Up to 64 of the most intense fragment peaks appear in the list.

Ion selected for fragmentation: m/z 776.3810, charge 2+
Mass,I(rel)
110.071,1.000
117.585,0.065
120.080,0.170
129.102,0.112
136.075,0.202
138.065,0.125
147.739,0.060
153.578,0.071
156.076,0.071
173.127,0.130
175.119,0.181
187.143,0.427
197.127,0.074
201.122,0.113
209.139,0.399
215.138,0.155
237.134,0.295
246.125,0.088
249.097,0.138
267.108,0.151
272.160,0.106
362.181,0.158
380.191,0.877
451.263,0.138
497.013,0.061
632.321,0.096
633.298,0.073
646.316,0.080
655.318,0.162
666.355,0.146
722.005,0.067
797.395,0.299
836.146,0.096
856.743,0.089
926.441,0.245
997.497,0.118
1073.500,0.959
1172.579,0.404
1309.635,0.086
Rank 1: LEHVFEMAVFSSR
Confidence: 99%
Close rivals: none
Calculated monoisotopic mass: 1550.7551 Da
Mass error: -5.0 ppm
Intensity explained: 71%
Cleavages seen: 7 of 12
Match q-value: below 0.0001
From protein: UPF0114 protein NITMOv2_0509 (NITMOv2_0509, A0A0K2G7P5)
Residues: 24-36
Residues whose order the peaks leave open: L1-E2, A8-S12
Assigned peaks: 110.071 imm(H) | 1073.500 y_9 | 380.191 b_3 | 1172.579 y_10 | 209.139 int HV-CO | 797.395 y_7 | 237.134 int HV | 926.441 y_8 | 175.119 y_1 | 120.080 imm(F) | 655.318 y_11^2+ | 362.181 b_3-H2O | 215.138 a_2 | 267.108 int EH | 666.355 y_6 | 249.097 int EH-H2O | 1309.635 y_11 | 646.316 y_11-H2O^2+

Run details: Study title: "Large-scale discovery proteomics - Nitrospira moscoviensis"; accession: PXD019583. Taxon: Nitrospira moscoviensis. Conditions of this sample: run type: fraction series; strain: M-1; genome: NZ_CP011801.1; material: cells; medium: NOB mineral salts medium with nitrite; setting: membrane bioreactor, steady state; extract: soluble protein fraction, high pH reversed-phase fractionated; fraction: high pH fraction 8. Digestion was done with trypsin. The peptides were measured on Q Exactive.